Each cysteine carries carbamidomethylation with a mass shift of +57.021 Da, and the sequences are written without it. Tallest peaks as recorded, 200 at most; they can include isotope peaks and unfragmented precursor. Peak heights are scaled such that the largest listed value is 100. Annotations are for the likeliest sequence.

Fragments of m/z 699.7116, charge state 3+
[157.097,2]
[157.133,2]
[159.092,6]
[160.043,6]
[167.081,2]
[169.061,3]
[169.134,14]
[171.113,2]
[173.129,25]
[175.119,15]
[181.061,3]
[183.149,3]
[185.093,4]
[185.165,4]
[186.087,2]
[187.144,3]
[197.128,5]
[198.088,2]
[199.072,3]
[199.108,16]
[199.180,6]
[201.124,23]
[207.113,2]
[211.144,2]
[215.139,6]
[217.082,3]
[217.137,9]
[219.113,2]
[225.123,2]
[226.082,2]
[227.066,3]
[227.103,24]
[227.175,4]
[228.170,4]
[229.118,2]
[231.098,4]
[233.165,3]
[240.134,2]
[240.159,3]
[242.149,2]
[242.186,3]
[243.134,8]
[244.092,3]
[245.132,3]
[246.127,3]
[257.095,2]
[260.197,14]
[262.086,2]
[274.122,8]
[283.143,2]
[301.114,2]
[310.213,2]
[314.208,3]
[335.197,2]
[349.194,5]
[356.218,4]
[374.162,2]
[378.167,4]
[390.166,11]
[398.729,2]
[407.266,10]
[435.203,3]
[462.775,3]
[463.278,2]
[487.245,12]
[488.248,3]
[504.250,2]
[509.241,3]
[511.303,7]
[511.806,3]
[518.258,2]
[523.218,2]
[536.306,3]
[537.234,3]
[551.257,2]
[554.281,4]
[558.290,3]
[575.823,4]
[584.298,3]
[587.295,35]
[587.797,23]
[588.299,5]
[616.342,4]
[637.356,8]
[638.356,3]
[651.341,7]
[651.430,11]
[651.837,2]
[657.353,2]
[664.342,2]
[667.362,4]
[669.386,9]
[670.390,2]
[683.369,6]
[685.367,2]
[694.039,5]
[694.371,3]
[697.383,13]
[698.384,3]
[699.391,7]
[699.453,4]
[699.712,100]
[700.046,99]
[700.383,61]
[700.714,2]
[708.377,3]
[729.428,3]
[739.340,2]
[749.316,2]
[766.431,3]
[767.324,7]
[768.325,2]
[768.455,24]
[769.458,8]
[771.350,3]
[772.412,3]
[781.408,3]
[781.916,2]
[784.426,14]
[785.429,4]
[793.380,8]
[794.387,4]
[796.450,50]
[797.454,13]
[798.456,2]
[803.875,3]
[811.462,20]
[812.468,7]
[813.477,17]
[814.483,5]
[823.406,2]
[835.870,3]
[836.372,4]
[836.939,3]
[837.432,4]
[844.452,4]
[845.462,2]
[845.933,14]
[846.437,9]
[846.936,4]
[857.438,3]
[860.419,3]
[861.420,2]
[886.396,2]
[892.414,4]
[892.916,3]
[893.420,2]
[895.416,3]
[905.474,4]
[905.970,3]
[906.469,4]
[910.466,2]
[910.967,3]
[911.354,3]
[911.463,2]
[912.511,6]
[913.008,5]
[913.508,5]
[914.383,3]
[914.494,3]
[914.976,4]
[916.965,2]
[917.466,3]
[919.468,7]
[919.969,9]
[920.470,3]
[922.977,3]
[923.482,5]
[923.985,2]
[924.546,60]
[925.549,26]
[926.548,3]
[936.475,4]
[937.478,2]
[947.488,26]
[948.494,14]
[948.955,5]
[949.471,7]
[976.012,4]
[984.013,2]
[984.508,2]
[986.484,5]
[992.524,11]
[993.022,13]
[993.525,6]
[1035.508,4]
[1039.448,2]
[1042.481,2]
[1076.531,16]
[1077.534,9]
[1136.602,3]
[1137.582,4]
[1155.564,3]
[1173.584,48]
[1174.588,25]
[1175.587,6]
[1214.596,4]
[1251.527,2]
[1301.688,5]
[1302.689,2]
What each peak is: 183.149 int. PI-CO, 199.108 int. PE-CO, 211.144 int. PI, 227.103 int. PE, 228.170 int. VK, 231.098 int. TE, 242.186 y2-H2O, 246.127 a2, 260.197 y2, 274.122 b2, 310.213 int. PIV, 349.194 b6++, 374.162 int. CGR, 378.167 int. FTE, 390.166 int. PEY, 398.729 b7++, 407.266 y3, 462.775 b8++, 463.278 b8++ isotope, 487.245 b4, 488.248 b4 isotope, 511.303 b9++, 511.806 b9++ isotope, 518.258 int. KPEY, 536.306 y4, 537.234 int. PEYF, 575.823 b10++, 584.298 b5, 587.295 y9++, 587.797 y9++ isotope, 588.299 y9++ 2nd isotope, 637.356 y5, 638.356 y5 isotope, 651.341 y10++, 651.837 y10++ isotope, 657.353 b11++, 669.386 a6, 670.390 a6 isotope, 694.039 precursor-NH3+++, 694.371 precursor-NH3+++ isotope, 697.383 b6, 698.384 b6 isotope, 699.712 precursor+++, 700.046 precursor+++ isotope, 700.383 precursor+++ 2nd isotope, 700.714 precursor+++ 3rd isotope, 767.324 int. PEYFTE, 768.325 int. PEYFTE isotope, 768.455 a7, 769.458 a7 isotope, 772.412 b13-H2O++, 781.408 b13++, 781.916 b13++ isotope, 784.426 y6, 785.429 y6 isotope, 796.450 b7, 797.454 b7 isotope, 798.456 b7 2nd isotope, 845.933 b14++, 846.437 b14++ isotope, 846.936 b14++ 2nd isotope, 910.466 b15-H2O++, 910.967 b15-H2O++ isotope, 911.463 b15-H2O++ 2nd isotope, 912.511 y15++, 913.008 y15++ isotope, 913.508 y15++ 2nd isotope, 919.468 b15++, 919.969 b15++ isotope, 920.470 b15++ 2nd isotope, 924.546 b8, 925.549 b8 isotope, 926.548 b8 2nd isotope, 947.488 y7, 948.494 y7 isotope, 976.012 b16++, 984.013 y16-NH3++, 984.508 y16-NH3++ isotope, 992.524 y16++, 993.022 y16++ isotope, 993.525 y16++ 2nd isotope, 1076.531 y8, 1077.534 y8 isotope, 1155.564 y9-H2O, 1173.584 y9, 1174.588 y9 isotope, 1175.587 y9 2nd isotope, 1301.688 y10, 1302.689 y10 isotope
Hits:
- ICGRPIVKPEYFTEFLK [99%]
Modifications: only the fixed ones; Elemental formula: C99H153N23O25S; Share of listed intensity explained: 68%; Cleavages seen: 15 of 16; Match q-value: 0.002; From protein: Nibrin (NBN, O60934); Observed mass: 2096.113 Da; Cleavage: one end was not made by the enzyme; Residues the ladder does not order: G3-R4

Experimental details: The sample material stems from Homo sapiens. Crosslinking mass spectrometry of purified recombinant human MRE11-RAD50-NBS1 (MRN) complex bound to DNA in the presence of ATM, to support cryo-EM structural models of DNA end sensing. One crosslinked gel sample was injected twice with two stepped collision energy settings. The sample: material: purified recombinant MRN complex with ATM and DNA; strain: Expi293F (expression host); treatment: BS3 crosslinking with 80 bp dsDNA, ATP and ATM; extract: in-gel trypsin digest. Proteins were proteolysed with trypsin. The measurements were made on Orbitrap Exploris 480. These are deconvoluted peaks, so an ion of higher charge, the precursor included, can appear at its 1+ m/z.